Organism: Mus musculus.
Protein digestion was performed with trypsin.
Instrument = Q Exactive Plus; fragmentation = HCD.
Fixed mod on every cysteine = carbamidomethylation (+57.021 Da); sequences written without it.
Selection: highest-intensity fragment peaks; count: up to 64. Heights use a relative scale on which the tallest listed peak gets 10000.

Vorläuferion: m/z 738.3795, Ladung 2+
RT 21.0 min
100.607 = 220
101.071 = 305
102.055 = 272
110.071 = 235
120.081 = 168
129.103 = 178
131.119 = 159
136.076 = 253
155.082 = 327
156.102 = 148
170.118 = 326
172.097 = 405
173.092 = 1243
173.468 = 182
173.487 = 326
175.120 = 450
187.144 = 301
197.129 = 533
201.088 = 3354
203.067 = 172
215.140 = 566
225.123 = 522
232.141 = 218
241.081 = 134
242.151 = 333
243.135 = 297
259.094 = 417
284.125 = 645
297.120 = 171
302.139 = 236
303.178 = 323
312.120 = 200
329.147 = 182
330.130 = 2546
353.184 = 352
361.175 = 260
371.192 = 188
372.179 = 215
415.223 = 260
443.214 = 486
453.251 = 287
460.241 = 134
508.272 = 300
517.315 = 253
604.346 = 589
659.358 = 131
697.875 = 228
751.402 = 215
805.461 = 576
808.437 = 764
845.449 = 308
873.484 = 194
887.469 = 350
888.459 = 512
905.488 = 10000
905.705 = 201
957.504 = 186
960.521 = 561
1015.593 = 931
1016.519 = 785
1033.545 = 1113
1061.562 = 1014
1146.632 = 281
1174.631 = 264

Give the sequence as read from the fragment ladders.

The precursor at m/z 738.3795, charge 2+, has a neutral mass of 1474.744 Da.

y ions, from the C-terminus, starting at water plus a proton (19.018):
y1 175.120: +156.102 = R
y2 232.141: +57.021 = G
y3 303.178: +71.037 = A
y ion 517.315: +214.137 = a gap (could be L/I + T, in either order)
y ion 604.346: +87.031 = S
y ion 808.437: +204.091 = a gap (could be F + G, in either order)
y ion 905.488: +97.051 = P
y ion 1033.545: +128.057 = Q
y ion 1146.632: +113.087 = L/I
The last y ion falls 329.12 short of MH+, which corresponds to a gap (residues unknown)

The b ladder begins at 1.007 (a proton) and is read from the N-terminus:
b2 201.088: +200.081 = a gap (could be A + E, in either order)
b3 330.130: +129.042 = E
b4 443.214: +113.084 = L/I

That gives (200.081 Da)ELQP(204.091 Da)S(214.137 Da)AGR; these steps do not settle the rest. Each L may be isoleucine.

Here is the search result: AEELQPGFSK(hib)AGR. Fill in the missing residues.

Gap 200.081 -> AE (200.080)
Gap 204.091 -> GF (204.090)
Gap 214.137 -> K(hib) (214.132)
Peptide mass: 1474.742 Da (calculated).

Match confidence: 90%
Fragment ions:
imm. Q: 101.07
imm. E: 102.06
imm. F: 120.08
int. PG: 155.08
a2: 173.09
y1: 175.12
b2: 201.09
int. EL-CO: 215.14
int. EL-H2O: 225.12
y2: 232.14
int. EE-H2O: 241.08
int. LQ: 242.15
int. EL: 243.14
int. EE: 259.09
a3: 302.14
y3: 303.18
b3-H2O: 312.12
b3: 330.13
int. ELQ-H2O: 353.18
int. ELQ: 371.19
int. EEL: 372.18
a4: 415.22
b4: 443.21
y8++: 453.25
y9-H2O++: 508.27
y4: 517.32
y5: 604.35
y7: 808.44
y8-H2O: 887.47
y8-NH3: 888.46
y8: 905.49
y9-NH3: 1016.52
y9: 1033.55
y10: 1146.63